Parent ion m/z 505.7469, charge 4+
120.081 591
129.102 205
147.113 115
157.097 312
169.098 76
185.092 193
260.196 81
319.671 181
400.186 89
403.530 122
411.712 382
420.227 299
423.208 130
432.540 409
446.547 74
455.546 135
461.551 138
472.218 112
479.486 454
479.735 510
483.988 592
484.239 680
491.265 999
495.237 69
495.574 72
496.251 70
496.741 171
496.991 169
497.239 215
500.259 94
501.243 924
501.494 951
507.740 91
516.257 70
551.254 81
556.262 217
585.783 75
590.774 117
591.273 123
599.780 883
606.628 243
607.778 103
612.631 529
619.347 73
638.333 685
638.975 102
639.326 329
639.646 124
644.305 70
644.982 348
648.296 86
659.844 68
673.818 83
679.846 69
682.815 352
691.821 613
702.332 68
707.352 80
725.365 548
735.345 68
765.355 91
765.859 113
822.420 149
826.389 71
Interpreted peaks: 147.113 -> y1; 260.196 -> y2; 420.227 -> y3; 491.265 -> y4; 638.333 -> y5; 319.671 -> y5++; 725.365 -> y6; 822.420 -> y7; 411.712 -> y7++; 612.631 -> y16+++; 644.982 -> y17+++; 483.988 -> y17++++; 185.092 -> b2; 599.780 -> b11++; 400.186 -> b11+++; 432.540 -> b12+++; 691.821 -> b13++; 461.551 -> b13+++; 765.355 -> b14++; 129.102 -> y1-H2O; 707.352 -> y6-H2O; 679.846 -> y12-NH3++; 590.774 -> b11-H2O++; 682.815 -> b13-H2O++; 157.097 -> a2; 501.243 -> parent-H2O++++; 501.494 -> parent-NH3++++; 169.098 -> int. PA; 120.081 -> imm(F); 484.239 -> y17++++ isotope; 591.273 -> b11-H2O++ isotope; 765.859 -> b14++ isotope
Call: SPGKC[Carbamidomethyl]DQEKPAPSFAC[Carbamidomethyl]LK [99%]
Monoisotopic mass: 2018.9554 Da
Precursor error: +1.5 ppm
Explained intensity: 73%
Cleavages seen: 9 of 17
Order not fixed by the main ion series: G3-A11

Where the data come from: Experimental condition: run type: standard. These are HCD spectra. The sample consists of synthetic peptides.